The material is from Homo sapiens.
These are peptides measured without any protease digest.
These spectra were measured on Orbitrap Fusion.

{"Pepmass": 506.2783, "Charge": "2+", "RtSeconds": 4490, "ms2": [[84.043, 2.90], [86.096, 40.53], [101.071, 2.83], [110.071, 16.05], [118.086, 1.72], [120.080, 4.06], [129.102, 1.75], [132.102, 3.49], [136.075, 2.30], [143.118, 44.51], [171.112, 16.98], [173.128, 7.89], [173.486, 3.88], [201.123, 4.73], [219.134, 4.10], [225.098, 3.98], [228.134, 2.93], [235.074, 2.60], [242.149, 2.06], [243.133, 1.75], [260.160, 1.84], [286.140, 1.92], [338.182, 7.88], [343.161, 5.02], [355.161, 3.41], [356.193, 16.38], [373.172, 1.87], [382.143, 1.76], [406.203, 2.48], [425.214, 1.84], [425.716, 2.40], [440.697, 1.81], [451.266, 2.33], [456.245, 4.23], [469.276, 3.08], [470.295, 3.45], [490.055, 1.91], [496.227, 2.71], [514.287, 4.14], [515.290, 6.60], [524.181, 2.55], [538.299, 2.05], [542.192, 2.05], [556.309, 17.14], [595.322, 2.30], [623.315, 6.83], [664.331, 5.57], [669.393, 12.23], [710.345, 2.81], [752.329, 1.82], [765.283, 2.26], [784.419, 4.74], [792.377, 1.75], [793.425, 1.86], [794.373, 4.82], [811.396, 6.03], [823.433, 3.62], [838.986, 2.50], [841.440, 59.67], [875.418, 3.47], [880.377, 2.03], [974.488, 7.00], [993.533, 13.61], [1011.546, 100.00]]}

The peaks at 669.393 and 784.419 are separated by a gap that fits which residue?
The two peaks differ by 115.026; this matches aspartate (D), residue mass 115.027.

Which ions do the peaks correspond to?
86.10 immonium L/I; 110.07 immonium H; 132.10 y_1; 143.12 a_2; 171.11 b_2; 201.12 y_2-H2O; 219.13 y_2; 225.10 int(HS); 228.13 b_3; 286.14 int(LGD); 338.18 y_3-H2O; 343.16 b_4; 356.19 y_3; 373.17 int(GDLS); 425.21 int(SIHS); 451.27 y_4-H2O; 456.25 b_5; 469.28 y_4; 538.30 y_5-H2O; 556.31 y_5; 669.39 y_6; 784.42 y_7; 793.43 b_8; 823.43 y_8-H2O; 841.44 y_8; 1011.55 p

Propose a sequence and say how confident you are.
GLGDLSIHSL
Probability: 99%

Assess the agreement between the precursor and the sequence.
With a calculated m/z of 506.2771, the error comes to +2.4 ppm.

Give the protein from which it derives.
Transcription factor AP-2-alpha (TFAP2A, P05549), residues 143 to 152.